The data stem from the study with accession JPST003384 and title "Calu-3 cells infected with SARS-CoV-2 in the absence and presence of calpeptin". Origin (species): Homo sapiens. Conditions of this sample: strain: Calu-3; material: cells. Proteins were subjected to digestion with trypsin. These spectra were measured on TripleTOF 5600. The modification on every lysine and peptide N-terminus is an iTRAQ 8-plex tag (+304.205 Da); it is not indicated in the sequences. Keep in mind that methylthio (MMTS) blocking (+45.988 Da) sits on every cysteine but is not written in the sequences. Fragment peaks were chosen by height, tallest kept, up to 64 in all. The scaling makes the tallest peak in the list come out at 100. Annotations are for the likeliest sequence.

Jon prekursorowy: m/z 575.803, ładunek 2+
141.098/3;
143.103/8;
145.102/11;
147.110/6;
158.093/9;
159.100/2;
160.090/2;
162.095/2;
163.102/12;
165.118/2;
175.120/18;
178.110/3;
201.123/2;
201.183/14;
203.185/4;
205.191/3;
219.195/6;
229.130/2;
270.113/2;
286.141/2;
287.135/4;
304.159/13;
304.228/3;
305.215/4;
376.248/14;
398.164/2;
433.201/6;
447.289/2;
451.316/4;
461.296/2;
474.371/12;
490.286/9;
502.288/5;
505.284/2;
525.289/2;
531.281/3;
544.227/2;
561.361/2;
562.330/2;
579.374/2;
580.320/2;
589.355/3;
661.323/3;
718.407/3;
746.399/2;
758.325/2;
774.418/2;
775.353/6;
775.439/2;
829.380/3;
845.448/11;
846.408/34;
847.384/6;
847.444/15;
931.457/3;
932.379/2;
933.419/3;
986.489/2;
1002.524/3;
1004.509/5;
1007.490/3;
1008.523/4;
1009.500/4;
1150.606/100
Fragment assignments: y1-NH3+ 158.093, y1+ 175.120, y2-NH3+ 287.135, y2+ 304.159, b1+ 376.248, y3+ 433.201, b2+ 490.286, y4-H2O+ 544.227, a3+ 561.361, b3+ 589.355, y5+ 661.323, b4+ 718.407, y6-NH3+ 758.325, y6+ 775.353, b5+ 847.444
Best hit: ANVEEER
Reliability: confident, 99%
Chemical formula: C40[13C]7H79N14[15N]O18
Theoretical neutral mass: 1149.5933 Da
Bond coverage: 6 of 6
Protein's organism: Homo sapiens
Measured neutral mass: 1149.591 Da
Order not fixed by the main ion series: none